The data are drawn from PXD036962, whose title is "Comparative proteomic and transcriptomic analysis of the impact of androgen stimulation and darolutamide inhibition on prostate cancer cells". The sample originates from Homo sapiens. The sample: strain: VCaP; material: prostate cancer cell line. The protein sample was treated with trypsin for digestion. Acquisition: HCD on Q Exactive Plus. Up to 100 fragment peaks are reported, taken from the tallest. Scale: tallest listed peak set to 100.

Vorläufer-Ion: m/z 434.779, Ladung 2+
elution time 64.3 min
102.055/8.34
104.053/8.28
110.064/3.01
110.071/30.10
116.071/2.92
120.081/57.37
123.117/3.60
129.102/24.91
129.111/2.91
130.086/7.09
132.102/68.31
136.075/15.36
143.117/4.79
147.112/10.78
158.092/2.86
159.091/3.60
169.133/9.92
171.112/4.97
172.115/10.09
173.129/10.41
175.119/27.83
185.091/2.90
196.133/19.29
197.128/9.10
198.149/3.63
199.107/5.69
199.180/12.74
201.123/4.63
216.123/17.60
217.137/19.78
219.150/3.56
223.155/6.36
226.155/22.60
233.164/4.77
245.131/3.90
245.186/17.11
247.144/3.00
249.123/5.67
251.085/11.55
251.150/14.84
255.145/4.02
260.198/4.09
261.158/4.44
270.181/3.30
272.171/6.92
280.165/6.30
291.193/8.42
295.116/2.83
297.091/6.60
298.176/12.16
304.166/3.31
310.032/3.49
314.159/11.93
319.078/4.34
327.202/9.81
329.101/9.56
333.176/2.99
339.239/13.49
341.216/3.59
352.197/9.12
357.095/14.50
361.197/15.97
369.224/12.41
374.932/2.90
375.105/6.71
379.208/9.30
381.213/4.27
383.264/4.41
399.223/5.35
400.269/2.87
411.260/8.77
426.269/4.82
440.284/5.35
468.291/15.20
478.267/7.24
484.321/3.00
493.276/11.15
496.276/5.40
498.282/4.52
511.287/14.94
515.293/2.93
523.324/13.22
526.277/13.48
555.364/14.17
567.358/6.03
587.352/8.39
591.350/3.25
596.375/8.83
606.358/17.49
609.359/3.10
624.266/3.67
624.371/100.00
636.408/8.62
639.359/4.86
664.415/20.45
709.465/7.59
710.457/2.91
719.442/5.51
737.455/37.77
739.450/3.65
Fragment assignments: y1 = 132.102, y2 = 245.186, b2 = 226.155, b3 = 327.202, b5 = 511.287, b6 = 624.371, b7 = 737.455, b5-H2O = 493.276, b5-H2O^2+ = 247.144, b6-H2O = 606.358, b7-H2O = 719.442, a6 = 596.375, a7 = 709.465, prec-NH3^2+ = 426.269, internal-PSL-H2O = 280.165, internal-PSL = 298.176, internal-TPSL = 399.223, internal-PSLL = 411.260, internal-PTPSL = 496.276, internal-PTPSLL = 609.359
Best candidate: KPTPSLLI
Certainty: 0.98
Other contenders: -
Modified residues: none | Monoisotopic mass: 867.5430 Da | Explained intensity: 34% | Backbone bonds with an ion: 5 of 7 | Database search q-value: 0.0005 | Protein match: Nuclear inhibitor of protein phosphatase 1 (PPP1R8, Q12972) | Location: 344-351 | Species: Homo sapiens | Precursor neutral mass: 867.543 Da